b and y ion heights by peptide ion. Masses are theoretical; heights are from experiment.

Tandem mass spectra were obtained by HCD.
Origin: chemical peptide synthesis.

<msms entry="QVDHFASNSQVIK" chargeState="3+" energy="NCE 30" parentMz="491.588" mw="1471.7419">
<mass>147.113 228.134 244.166 260.197 287.682 314.148 343.161 349.666 359.265 388.219 487.324 493.720 557.749 565.801 574.356 623.315 627.289 672.849 688.399 698.326 775.431 785.358 846.468 986.433 993.536</mass>
<RelativeIntensity>0.974 0.092 0.118 0.658 0.026 0.092 0.013 0.026 0.460 0.013 0.211 0.211 0.026 0.132 0.763 0.158 0.026 0.118 0.540 0.026 1.000 0.066 0.658 0.053 0.197</RelativeIntensity>
<ann>"y1" "b2" "y4++" "y2" "y5++" "b5++" "b3" "b6++" "y3" "y7++" "y4" "b9++" "b10++" "y10++" "y5" "y11++" "b5" "y12++" "y6" "b6" "y7" "b7" "y8" "b9" "y9"</ann>
</msms>

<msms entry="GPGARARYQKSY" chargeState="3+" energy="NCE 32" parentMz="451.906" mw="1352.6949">
<mass>155.081 182.081 212.103 269.113 283.140 333.693 397.208 415.225 439.241 458.238 479.254 510.278 543.302 571.807 586.818 600.318 648.844</mass>
<RelativeIntensity>0.070 0.440 0.010 0.190 0.010 0.050 0.030 0.030 0.020 0.020 0.100 0.040 1.000 0.030 0.220 0.310 0.030</RelativeIntensity>
<ann>"b2" "y1" "b3" "y2" "b4" "b7++" "y3" "b8++" "b5" "y7++" "b9++" "b6" "b10++" "y9++" "b11++" "y10++" "y11++"</ann>
</msms>

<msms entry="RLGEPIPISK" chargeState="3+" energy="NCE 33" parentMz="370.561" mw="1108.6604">
<mass>147.113 222.644 234.145 270.192 327.214 347.229 444.282 456.257 553.309 666.393</mass>
<RelativeIntensity>0.090 0.110 0.410 0.040 0.140 0.090 0.350 1.000 0.340 0.030</RelativeIntensity>
<ann>"y1" "y4++" "y2" "b2" "b3" "y3" "y4" "b4" "b5" "b6"</ann>
</msms>

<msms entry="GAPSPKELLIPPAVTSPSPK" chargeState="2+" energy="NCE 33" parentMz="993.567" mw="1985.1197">
<mass>226.119 244.166 331.198 428.250 515.282 538.298 616.330 667.341 715.398 780.425 786.436 837.495 883.488 893.509 929.538 980.541 1006.593 1093.625 1206.709 1319.793 1448.836 1673.984</mass>
<RelativeIntensity>0.020 0.090 0.010 0.090 0.060 0.020 0.060 0.050 0.030 0.060 0.010 0.030 0.050 0.090 0.030 1.000 0.200 0.160 0.090 0.060 0.040 0.010</RelativeIntensity>
<ann>"b3" "y2" "y3" "y4" "y5" "b6" "y6" "b7" "y7" "b8" "y8" "y16++" "y9" "b9" "y18++" "y10" "b10" "y11" "y12" "y13" "y14" "y16"</ann>
</msms>

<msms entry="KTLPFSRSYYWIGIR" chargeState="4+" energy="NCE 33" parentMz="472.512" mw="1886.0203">
<mass>175.119 229.658 230.150 288.203 343.234 345.224 458.309 540.795 622.327 644.388 650.844 715.367 1080.584 1243.647</mass>
<RelativeIntensity>0.240 0.030 0.020 0.060 0.040 1.000 0.360 0.090 0.140 0.060 0.020 0.030 0.010 0.020</RelativeIntensity>
<ann>"y1" "y4++" "b2" "y2" "b3" "y3" "y4" "b9++" "b10++" "y5" "y10++" "b11++" "b9" "b10"</ann>
</msms>

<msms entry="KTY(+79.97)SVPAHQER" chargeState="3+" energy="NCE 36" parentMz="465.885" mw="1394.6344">
<mass>175.119 230.150 285.143 304.162 320.662 369.188 432.220 473.180 560.212 569.279 634.277 640.316 659.280 737.369 756.333 827.370 836.437 923.469</mass>
<RelativeIntensity>0.240 0.020 0.520 0.100 0.100 0.380 0.530 0.070 0.150 0.660 0.020 0.460 0.350 1.000 0.020 0.090 0.050 0.110</RelativeIntensity>
<ann>"y1" "b2" "y4++" "y2" "y5++" "y6++" "y3" "b3" "b4" "y4" "y10++" "y5" "b5" "y6" "b6" "b7" "y7" "y8"</ann>
</msms>

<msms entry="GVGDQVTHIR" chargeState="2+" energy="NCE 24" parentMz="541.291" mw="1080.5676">
<mass>157.097 175.119 214.119 288.203 329.146 377.222 425.262 434.735 454.235 457.204 463.246 512.780 526.310 556.273 625.378 657.320 753.437 794.379 868.464 907.463 925.485</mass>
<RelativeIntensity>0.160 0.120 0.030 0.120 0.100 0.090 0.180 0.110 0.040 0.070 1.000 0.100 0.470 0.090 0.270 0.050 0.200 0.070 0.060 0.110 0.490</RelativeIntensity>
<ann>"b2" "y1" "b3" "y2" "b4" "y6++" "y3" "y7++" "b9++" "b5" "y8++" "y9++" "y4" "b6" "y5" "b7" "y6" "b8" "y7" "b9" "y8"</ann>
</msms>

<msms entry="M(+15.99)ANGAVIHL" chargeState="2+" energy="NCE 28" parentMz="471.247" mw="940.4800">
<mass>132.102 219.080 269.161 333.123 362.211 382.245 390.144 405.700 461.181 481.313 552.350 560.250 609.372 673.334 723.415 794.452</mass>
<RelativeIntensity>0.140 0.560 1.000 0.170 0.020 0.420 0.050 0.090 0.040 0.250 0.100 0.080 0.480 0.060 0.700 0.230</RelativeIntensity>
<ann>"y1" "b2" "y2" "b3" "y7++" "y3" "b4" "b8++" "b5" "y4" "y5" "b6" "y6" "b7" "y7" "y8"</ann>
</msms>

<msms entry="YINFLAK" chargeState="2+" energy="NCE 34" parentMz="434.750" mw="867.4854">
<mass>147.113 218.150 277.155 331.234 391.198 478.302 538.266 592.345 705.429</mass>
<RelativeIntensity>0.300 0.700 0.160 0.510 0.090 0.290 0.020 1.000 0.420</RelativeIntensity>
<ann>"y1" "y2" "b2" "y3" "b3" "y4" "b4" "y5" "y6"</ann>
</msms>

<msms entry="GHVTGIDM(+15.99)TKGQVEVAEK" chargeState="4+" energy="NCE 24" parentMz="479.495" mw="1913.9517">
<mass>147.113 195.088 223.634 276.155 283.158 288.155 294.156 337.690 340.672 347.193 395.204 412.548 414.189 414.536 446.261 450.891 452.225 494.277 528.761 541.275 544.801 565.309 575.304 618.319 621.301 670.835 674.372 675.832 680.336 735.356 827.372 859.452</mass>
<RelativeIntensity>0.133 0.145 0.108 0.096 0.036 0.012 0.145 0.108 0.072 0.518 0.072 0.060 0.060 0.084 0.988 0.518 0.687 0.072 0.024 0.024 0.361 0.578 0.650 0.578 0.843 0.398 0.133 1.000 0.181 0.181 0.024 0.084</RelativeIntensity>
<ann>"y1" "b2" "y4++" "y2" "b6++" "y5++" "b3" "y6++" "b7++" "y3" "b4" "y11+++" "b8++" "b12+++" "y4" "y12+++" "b5" "y9++" "b10++" "y15+++" "y10++" "b6" "y5" "y11++" "b12++" "b13++" "y6" "y12++" "b7" "b14++" "b8" "y8"</ann>
</msms>